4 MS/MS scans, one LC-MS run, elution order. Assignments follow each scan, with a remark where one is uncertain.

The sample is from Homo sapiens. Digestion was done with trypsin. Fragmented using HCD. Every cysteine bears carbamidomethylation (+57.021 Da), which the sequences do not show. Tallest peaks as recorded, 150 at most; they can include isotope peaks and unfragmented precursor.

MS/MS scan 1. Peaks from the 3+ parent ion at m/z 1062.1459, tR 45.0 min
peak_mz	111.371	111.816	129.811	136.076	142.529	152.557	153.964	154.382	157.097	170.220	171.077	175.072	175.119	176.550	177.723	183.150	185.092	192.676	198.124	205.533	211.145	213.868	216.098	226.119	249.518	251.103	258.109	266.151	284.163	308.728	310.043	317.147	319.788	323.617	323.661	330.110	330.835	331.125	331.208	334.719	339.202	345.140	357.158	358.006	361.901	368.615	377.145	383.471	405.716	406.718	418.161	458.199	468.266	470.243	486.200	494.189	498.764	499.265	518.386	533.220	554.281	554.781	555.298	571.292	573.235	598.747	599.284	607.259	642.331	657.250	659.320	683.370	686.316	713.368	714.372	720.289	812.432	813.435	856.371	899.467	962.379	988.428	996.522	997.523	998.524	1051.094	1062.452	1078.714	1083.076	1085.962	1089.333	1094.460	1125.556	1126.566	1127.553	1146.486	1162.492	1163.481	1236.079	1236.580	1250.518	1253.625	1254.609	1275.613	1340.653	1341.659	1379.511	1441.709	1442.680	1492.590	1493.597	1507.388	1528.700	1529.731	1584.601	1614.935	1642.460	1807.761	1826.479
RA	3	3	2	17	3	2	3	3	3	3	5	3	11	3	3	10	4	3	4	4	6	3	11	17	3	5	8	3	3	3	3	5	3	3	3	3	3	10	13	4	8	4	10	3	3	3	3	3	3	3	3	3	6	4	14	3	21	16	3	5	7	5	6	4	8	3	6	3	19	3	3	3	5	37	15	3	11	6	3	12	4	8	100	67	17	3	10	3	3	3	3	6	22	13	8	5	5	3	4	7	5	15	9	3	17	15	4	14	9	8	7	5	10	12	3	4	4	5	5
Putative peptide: IPQMESSTNSSSQDYSTSQEPSVASSHGVR selected as M+1 [probable, 90%]
Mods: none | Intensity explained: 68% | Organism: Homo sapiens | Measured neutral mass: 3183.416 Da (M+1 peak) | Residues whose order the peaks leave open: I1-P2, S7-S11, S12-S16, G28-V29
Peaks accounted for: 175.119 = y1; 331.208 = y3; 468.266 = y4; 555.298 = y5; 642.331 = y6; 713.368 = y7; 812.432 = y8; 899.467 = y9; 996.522 = y10; 498.764 = y10 2+; 1125.556 = y11; 1253.625 = y12; 1340.653 = y13; 1441.709 = y14; 211.145 = b2; 339.202 = b3; 470.243 = b4; 599.284 = b5; 686.316 = b6; 1162.492 = b11; 554.281 = y11-H2O 2+; 183.150 = a2; 571.292 = a5; 157.097 = internal GV; 175.072 = internal SS; 185.092 = internal PS; 198.124 = internal PQ-CO; 216.098 = internal TN; 226.119 = internal PQ; 251.103 = internal YS; 258.109 = internal QE; 317.147 = internal TSQ; 331.125 = internal SQD; 345.140 = internal SQE; 357.158 = internal PQM; 486.200 = internal PQME; 494.189 = internal SQDY; 573.235 = internal PQMES; 136.076 = imm Y; 499.265 = y10 2+ 13C; 554.781 = y11-H2O 2+ 13C; 714.372 = y7 13C; 813.435 = y8 13C; 997.523 = y10 13C; 998.524 = y10 13C2; 1126.566 = y11 13C; 1341.659 = y13 13C

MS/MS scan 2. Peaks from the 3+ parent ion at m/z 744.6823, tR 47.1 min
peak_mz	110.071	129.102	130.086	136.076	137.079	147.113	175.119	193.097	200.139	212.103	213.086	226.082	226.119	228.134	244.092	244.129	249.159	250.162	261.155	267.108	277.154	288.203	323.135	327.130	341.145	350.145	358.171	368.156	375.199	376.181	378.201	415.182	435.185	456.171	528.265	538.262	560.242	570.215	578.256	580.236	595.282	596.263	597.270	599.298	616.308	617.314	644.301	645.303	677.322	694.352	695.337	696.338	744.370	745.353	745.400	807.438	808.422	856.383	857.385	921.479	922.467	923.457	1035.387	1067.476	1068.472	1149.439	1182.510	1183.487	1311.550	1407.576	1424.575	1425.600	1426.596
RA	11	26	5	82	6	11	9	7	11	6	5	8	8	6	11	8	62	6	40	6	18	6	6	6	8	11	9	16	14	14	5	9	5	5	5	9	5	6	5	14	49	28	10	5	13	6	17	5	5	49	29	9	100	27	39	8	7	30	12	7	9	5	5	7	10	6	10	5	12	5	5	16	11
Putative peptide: YLTEHPDPNN(deam)ENIVGYNNK [possible, 55%]; else YLTEHPDPN(deam)NENIVGYNNK [unlikely, 35%]; else YLTEHPDPNNENIVGYNNK selected as M+1 [unlikely, 5%]
Organism: Homo sapiens | Measured neutral mass: 2231.025 Da
Peaks accounted for (top candidate): 147.113 = y1; 261.155 = y2; 375.199 = y3; 538.262 = y4; 595.282 = y5; 694.352 = y6; 807.438 = y7; 921.479 = y8; 277.154 = b2; 378.201 = b3; 644.301 = b5; 856.383 = b7; 1067.476 = b9; 1182.510 = b10; 1311.550 = b11; 1425.600 = b12; 129.102 = y1-H2O; 130.086 = y1-NH3; 244.129 = y2-NH3; 358.171 = y3-NH3; 578.256 = y5-NH3; 677.322 = y6-NH3; 1407.576 = b12-H2O; 249.159 = a2; 616.308 = a5; 200.139 = internal NI-CO; 212.103 = internal PN; 213.086 = internal PD; 226.082 = internal EN-H2O; 228.134 = internal NI; 244.092 = internal EN; 267.108 = internal EH; 327.130 = internal DPN; 350.145 = internal HPD; 368.156 = internal TEH; 456.171 = internal PNN(deam)E; 570.215 = internal PNN(deam)EN; 110.071 = imm H; 136.076 = imm Y; 137.079 = imm Y 13C; 250.162 = a2 13C; 617.314 = a5 13C; 645.303 = b5 13C; 857.385 = b7 13C; 1068.472 = b9 13C; 1426.596 = b12 13C

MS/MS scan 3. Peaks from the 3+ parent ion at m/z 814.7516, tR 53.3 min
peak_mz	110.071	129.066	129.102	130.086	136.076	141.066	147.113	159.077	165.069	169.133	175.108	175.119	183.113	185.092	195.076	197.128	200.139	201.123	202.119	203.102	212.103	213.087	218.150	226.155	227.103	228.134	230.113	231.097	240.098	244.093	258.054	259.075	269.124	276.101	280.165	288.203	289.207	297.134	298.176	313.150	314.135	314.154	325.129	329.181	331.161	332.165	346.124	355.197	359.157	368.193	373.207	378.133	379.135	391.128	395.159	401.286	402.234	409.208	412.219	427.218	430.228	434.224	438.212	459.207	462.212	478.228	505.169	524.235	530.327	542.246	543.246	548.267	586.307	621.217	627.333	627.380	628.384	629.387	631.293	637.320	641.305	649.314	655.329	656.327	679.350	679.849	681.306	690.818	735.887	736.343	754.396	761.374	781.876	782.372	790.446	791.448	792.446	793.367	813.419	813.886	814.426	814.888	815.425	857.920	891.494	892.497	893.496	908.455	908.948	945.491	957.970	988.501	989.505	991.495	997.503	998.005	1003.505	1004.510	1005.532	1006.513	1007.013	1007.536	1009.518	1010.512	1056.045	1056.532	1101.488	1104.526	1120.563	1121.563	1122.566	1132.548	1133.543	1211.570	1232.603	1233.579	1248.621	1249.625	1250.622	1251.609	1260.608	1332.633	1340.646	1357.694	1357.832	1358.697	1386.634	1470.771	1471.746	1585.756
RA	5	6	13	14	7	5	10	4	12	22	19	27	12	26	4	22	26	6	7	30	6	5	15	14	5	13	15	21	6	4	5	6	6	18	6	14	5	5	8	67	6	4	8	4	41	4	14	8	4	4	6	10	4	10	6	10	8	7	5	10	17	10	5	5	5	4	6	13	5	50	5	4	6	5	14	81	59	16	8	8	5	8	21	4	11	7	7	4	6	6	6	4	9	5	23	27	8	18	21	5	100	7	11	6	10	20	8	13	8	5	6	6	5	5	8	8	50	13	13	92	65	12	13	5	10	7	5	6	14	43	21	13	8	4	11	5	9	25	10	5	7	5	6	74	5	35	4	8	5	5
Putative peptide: TTQVPVTEDLPKEPLGSTNSEAK selected as M+1 [probable, 90%]
Mods: none | Intensity explained: 44% | Organism: Homo sapiens | Measured neutral mass: 2441.233 Da (M+1 peak) | Residues whose order the peaks leave open: P5-V6, E8-D9, P11-K12, P14-L15, S20-E21
Peaks accounted for: 147.113 = y1; 218.150 = y2; 434.224 = y4; 548.267 = y5; 649.314 = y6; 736.343 = y7; 793.367 = y8; 1003.505 = y10; 1132.548 = y11; 1357.694 = y13; 679.350 = y13 2+; 1470.771 = y14; 735.887 = y14 2+; 857.920 = y16 2+; 908.455 = y17 2+; 1006.513 = y19 2+; 1056.045 = y20 2+; 203.102 = b2; 331.161 = b3; 430.228 = b4; 129.102 = y1-H2O; 130.086 = y1-NH3; 200.139 = y2-H2O; 201.123 = y2-NH3; 329.181 = y3-H2O; 997.503 = y19-H2O 2+; 185.092 = b2-H2O; 313.150 = b3-H2O; 314.135 = b3-NH3; 412.219 = b4-H2O; 175.108 = a2; 402.234 = a4; 280.165 = internal PVT-H2O; 298.176 = internal PVT; 346.124 = internal TED; 355.197 = internal PKE; 427.218 = internal PVTE; 459.207 = internal TEDL; 542.246 = internal PVTED; 655.329 = internal PVTEDL; 314.154 = b3-H2O 13C; 332.165 = b3 13C; 543.246 = internal PVTED 13C; 656.327 = internal PVTEDL 13C; 679.849 = y13 2+ 13C; 998.005 = y19-H2O 2+ 13C; 1004.510 = y10 13C; 1007.013 = y19 2+ 13C; 1133.543 = y11 13C; 1358.697 = y13 13C

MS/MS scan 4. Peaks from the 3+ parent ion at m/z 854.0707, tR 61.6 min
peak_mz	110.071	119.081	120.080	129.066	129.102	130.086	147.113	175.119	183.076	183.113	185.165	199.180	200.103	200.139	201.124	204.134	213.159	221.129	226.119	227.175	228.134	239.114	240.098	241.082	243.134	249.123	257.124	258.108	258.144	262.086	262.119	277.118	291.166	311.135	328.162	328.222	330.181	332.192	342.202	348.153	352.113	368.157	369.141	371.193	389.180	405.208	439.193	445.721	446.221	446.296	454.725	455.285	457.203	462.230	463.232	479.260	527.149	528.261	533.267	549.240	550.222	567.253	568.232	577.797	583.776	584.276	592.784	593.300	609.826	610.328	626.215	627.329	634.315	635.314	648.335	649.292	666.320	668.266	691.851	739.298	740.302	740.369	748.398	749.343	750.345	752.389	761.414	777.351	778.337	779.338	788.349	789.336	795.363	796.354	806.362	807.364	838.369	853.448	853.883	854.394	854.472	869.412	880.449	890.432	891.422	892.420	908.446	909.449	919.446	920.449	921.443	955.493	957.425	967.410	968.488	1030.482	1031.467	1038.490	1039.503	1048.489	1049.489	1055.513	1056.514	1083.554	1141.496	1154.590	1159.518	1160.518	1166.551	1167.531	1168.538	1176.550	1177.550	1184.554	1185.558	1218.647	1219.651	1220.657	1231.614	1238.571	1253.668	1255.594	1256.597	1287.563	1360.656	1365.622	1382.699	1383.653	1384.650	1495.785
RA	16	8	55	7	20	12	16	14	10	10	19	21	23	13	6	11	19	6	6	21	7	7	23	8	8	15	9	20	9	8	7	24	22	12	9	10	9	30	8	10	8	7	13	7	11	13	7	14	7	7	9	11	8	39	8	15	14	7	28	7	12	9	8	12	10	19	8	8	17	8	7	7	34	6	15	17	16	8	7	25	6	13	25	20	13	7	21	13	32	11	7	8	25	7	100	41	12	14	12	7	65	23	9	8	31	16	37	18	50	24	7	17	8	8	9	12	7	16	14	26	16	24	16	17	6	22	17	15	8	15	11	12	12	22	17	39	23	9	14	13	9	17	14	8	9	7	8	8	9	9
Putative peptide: QVDSHVELFEAQQELGDTAGNSGK selected as M+1 [probable, 90%]
Mods: none | Intensity explained: 61% | Organism: Homo sapiens | Measured neutral mass: 2559.190 Da (M+1 peak) | Residues whose order the peaks leave open: Q1-V2, D3-H5
Peaks accounted for: 147.113 = y1; 204.134 = y2; 291.166 = y3; 405.208 = y4; 462.230 = y5; 533.267 = y6; 634.315 = y7; 749.343 = y8; 806.362 = y9; 919.446 = y10; 1048.489 = y11; 1176.550 = y12; 228.134 = b2; 567.253 = b5; 666.320 = b6; 795.363 = b7; 908.446 = b8; 454.725 = b8 2+; 1055.513 = b9; 528.261 = b9 2+; 1184.554 = b10; 592.784 = b10 2+; 1255.594 = b11; 1383.653 = b12; 129.102 = y1-H2O; 130.086 = y1-NH3; 788.349 = y9-H2O; 789.336 = y9-NH3; 1030.482 = y11-H2O; 1031.467 = y11-NH3; 1159.518 = y12-NH3; 549.240 = b5-H2O; 550.222 = b5-NH3; 649.292 = b6-NH3; 777.351 = b7-H2O; 778.337 = b7-NH3; 389.180 = b7-H2O 2+; 890.432 = b8-H2O; 891.422 = b8-NH3; 445.721 = b8-H2O 2+; 1038.490 = b9-NH3; 1167.531 = b10-NH3; 583.776 = b10-H2O 2+; 1238.571 = b11-NH3; 200.139 = a2; 880.449 = a8; 129.066 = internal AG; 200.103 = internal AQ; 240.098 = internal QE-H2O; 243.134 = internal EL; 249.123 = internal FE-CO; 257.124 = internal QQ; 258.108 = internal QE; 277.118 = internal FE; 328.162 = internal AQQ; 342.202 = internal VEL; 348.153 = internal FEA; 371.193 = internal QEL; 439.193 = internal VDSH; 457.203 = internal EAQQ; 479.260 = internal HVEL; 110.071 = imm H; 120.080 = imm F; 446.221 = b8-H2O 2+ 13C; 463.232 = y5 13C; 584.276 = b10-H2O 2+ 13C; 635.314 = y7 13C; 750.345 = y8 13C; 779.338 = b7-NH3 13C; 807.364 = y9 13C; 892.420 = b8-NH3 13C; 909.449 = b8 13C; 920.449 = y10 13C; 1049.489 = y11 13C; 1056.514 = b9 13C; 1160.518 = y12-NH3 13C; 1168.538 = b10-NH3 13C; 1177.550 = y12 13C; 1185.558 = b10 13C; 1256.597 = b11 13C; 1384.650 = b12 13C